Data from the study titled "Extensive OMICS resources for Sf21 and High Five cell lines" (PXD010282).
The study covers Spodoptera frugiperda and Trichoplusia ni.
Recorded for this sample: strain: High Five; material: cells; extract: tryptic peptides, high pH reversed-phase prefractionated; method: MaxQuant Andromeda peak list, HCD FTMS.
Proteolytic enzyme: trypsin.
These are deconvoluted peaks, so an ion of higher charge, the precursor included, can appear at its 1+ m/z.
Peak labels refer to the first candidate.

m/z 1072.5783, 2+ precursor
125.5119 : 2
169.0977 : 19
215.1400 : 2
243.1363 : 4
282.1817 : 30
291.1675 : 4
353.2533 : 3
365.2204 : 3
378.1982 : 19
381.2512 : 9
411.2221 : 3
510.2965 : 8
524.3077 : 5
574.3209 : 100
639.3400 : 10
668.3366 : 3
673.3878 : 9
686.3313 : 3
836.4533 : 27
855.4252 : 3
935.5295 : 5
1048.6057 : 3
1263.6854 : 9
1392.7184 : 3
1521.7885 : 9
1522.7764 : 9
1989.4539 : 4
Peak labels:
* 291.1675 = y3
* 378.1982 = y4
* 574.3209 = y6
* 673.3878 = y7
* 836.4533 = y8
* 935.5295 = y9
* 1048.6057 = y10
* 1263.6854 = y13
* 1521.7885 = y15
* 243.1363 = b2
* 411.2221 = b4
* 524.3077 = b5
* 215.1400 = a2
* 169.0977 = internal-PA
* 282.1817 = internal-PAL
* 381.2512 = internal-PALV
* 510.2965 = internal-PALVE
* 639.3400 = internal-PALVEE
Possible sequences:
1. IEPALVEEGSALVYVPVSSGK: very strong
Mods: none; Elemental formula: C97H158N22O32; Intensity explained: 90%; Backbone bonds with an ion: 12 of 20; Measured neutral mass: 2143.142 Da